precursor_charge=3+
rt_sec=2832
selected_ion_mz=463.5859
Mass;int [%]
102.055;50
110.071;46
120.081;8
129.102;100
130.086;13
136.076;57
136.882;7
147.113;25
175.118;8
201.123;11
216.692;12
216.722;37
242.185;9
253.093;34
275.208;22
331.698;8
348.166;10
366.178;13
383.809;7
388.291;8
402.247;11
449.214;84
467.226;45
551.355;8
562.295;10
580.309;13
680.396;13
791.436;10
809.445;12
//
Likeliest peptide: HDLTLEEYLKK
Confidence in the match: 0.99
Alternative assignments: -
Monoisotopic mass: 1387.7347 Da
Precursor mass error: +0.8 ppm
Share of listed intensity explained: 85%
Backbone bonds with an ion: 9 of 10
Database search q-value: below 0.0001
What each peak is: y1+ (147.113) | y2+ (275.208) | y3+ (388.291) | y4+ (551.355) | y5+ (680.396) | y6+ (809.445) | b2+ (253.093) | b3+ (366.178) | b4+ (467.226) | b5+ (580.309) | y1-H2O+ (129.102) | y1-NH3+ (130.086) | y5-H2O++ (331.698) | y6-H2O+ (791.436) | b3-H2O+ (348.166) | b4-H2O+ (449.214) | b5-H2O+ (562.295) | LK internal (242.185) | imm E (102.055) | imm H (110.071) | imm Y (136.076)

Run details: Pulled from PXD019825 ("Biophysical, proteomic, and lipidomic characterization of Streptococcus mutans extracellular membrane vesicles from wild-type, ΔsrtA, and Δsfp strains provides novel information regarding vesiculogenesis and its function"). The biological material was derived from Streptococcus mutans serotype C. Experimental condition: material: cytoplasmic membrane; medium: Terleckyj defined medium; genotype: srtA deletion. Digest: trypsin. The experiment used Q Exactive HF as its mass spectrometer.